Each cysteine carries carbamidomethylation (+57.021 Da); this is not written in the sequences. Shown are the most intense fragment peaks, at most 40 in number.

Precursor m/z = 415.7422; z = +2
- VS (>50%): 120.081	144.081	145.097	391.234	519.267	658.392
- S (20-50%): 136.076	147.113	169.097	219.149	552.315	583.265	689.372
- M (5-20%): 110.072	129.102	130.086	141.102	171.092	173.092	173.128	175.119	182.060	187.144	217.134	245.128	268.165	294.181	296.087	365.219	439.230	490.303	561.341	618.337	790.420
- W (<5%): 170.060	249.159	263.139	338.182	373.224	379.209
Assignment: TAPAVPFK (99%)
Modified residues: none; Elemental formula: C40H63N9O10; Backbone bonds with an ion: 7 of 7; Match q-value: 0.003; Neutral mass: 829.470 Da; Order not fixed by the main ion series: none
Peaks accounted for: [(120.081, "immonium F"), (129.102, "y1-18"), (130.086, "y1-17"), (141.102, "int AP-28"), (145.097, "a2"), (147.113, "y1"), (169.097, "int AP"), (173.092, "b2"), (217.134, "int PF-28"), (245.128, "int PF"), (268.165, "int PAV"), (294.181, "y2"), (365.219, "y7^2+"), (373.224, "y3-18"), (391.234, "y3"), (490.303, "y4"), (561.341, "y5"), (658.392, "y6")]

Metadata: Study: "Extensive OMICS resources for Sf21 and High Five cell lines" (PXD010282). The study covers Spodoptera frugiperda and Trichoplusia ni. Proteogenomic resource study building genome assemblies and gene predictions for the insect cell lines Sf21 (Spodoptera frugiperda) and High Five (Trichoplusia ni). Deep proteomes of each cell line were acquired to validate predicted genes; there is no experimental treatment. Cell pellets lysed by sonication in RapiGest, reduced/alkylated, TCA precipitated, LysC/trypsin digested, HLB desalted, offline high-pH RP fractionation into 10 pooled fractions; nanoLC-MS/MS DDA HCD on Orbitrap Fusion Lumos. The sample: strain: Sf21; material: cells; extract: tryptic peptides, high pH reversed-phase prefractionated; method: MaxQuant Andromeda peak list, HCD FTMS. Enzyme used for proteolysis: trypsin. Multiply charged fragments may be listed at their singly charged m/z, since the data were charge-deconvoluted.